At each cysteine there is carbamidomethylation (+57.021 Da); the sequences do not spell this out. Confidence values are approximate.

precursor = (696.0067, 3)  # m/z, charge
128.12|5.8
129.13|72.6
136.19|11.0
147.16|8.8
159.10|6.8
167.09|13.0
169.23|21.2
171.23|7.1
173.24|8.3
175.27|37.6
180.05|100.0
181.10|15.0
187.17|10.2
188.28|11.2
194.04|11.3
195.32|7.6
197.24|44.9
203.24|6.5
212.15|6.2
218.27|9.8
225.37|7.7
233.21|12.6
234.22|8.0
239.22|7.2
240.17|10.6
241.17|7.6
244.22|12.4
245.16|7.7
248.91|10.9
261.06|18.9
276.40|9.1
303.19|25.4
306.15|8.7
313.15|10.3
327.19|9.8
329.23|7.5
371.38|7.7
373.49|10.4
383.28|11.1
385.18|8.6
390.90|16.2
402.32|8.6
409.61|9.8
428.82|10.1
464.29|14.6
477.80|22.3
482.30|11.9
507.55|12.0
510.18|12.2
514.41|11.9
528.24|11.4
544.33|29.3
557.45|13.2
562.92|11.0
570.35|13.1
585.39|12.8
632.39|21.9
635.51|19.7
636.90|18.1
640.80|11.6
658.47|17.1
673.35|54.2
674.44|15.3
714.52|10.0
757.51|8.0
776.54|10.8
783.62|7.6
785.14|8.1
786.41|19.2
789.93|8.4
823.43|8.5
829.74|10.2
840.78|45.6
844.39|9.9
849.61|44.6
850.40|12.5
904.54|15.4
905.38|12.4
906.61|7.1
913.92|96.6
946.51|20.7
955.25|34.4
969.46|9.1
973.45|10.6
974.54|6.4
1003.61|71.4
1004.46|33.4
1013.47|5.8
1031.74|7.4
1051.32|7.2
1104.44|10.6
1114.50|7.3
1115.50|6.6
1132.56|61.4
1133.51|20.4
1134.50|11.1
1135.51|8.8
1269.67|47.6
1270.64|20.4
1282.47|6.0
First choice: IM(ox)KEEGIHEGCIEQIQR (secure)
Modified residues: oxidation on M2; Elemental formula: C86H144N26O30S2; Error: -0.0 ppm; Observed mass: 2084.998 Da
Assigned peaks: y1 (175.27), b3^2 (195.32), a2 (233.21), b2 (261.06), y2 (303.19), b8^2 (477.80), y4 (544.33), y10^2 (635.51), y5 (673.35), y5 iso1 (674.44), y13^2 (785.14), y6 (786.41), y14^2 (849.61), y15^2 (913.92), y7 (946.51), y8 (1003.61), y8 iso1 (1004.46), y9-18 (1114.50), y9 (1132.56), y9 iso1 (1133.51), y10 (1269.67), y10 iso1 (1270.64)

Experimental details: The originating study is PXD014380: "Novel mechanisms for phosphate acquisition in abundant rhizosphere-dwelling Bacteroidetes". The sample analysed here came from Flavobacterium sp. 316. Experimental condition: strain: DSM2064 (UW101); treatment: phosphate replete; dose: 1.4 mM KH2PO4; medium: Minimal A medium with glucose. The sample was digested using trypsin. The mass spectrometer was Orbitrap Fusion ETD. Fragment tolerance: 0.5 m/z.